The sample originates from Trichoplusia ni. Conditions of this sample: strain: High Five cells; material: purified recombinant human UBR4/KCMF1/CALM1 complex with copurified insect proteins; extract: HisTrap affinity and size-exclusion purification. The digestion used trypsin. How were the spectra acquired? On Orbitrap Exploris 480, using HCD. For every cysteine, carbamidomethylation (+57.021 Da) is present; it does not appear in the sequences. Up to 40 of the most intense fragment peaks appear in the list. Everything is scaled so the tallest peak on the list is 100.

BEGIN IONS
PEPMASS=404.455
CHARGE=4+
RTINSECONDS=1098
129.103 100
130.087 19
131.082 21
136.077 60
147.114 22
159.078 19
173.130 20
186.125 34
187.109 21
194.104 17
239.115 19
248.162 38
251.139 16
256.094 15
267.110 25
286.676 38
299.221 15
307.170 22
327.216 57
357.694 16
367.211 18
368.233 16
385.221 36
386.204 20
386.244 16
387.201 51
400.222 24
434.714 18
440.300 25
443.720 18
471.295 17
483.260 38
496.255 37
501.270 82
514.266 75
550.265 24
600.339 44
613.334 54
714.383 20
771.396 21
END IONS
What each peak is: 147.11 -> y1 | 248.16 -> y2 | 385.22 -> y3 | 514.27 -> y4 | 613.33 -> y5 | 307.17 -> y5^2 | 714.38 -> y6 | 357.69 -> y6^2 | 386.20 -> y7^2 | 443.72 -> y8^2 | 159.08 -> b2 | 386.24 -> b4 | 501.27 -> b5 | 251.14 -> b5^2 | 600.34 -> b6 | 129.10 -> y1-H2O | 130.09 -> y1-NH3 | 367.21 -> y3-H2O | 496.26 -> y4-H2O | 434.71 -> y8-H2O^2 | 368.23 -> b4-H2O | 483.26 -> b5-H2O | 131.08 -> a2 | 186.13 -> internal-GK | 239.12 -> internal-HT | 267.11 -> internal-EH | 400.22 -> internal-GKVD
Putative peptide: TGKVDVEN[+0.9840]GTVEHTK
Confidence: confident, 99%
Molecular formula: C67H111N19O27 | Calculated monoisotopic mass: 1613.7897 Da | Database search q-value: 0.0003 | Organism: Trichoplusia ni | Measured neutral mass: 1613.791 Da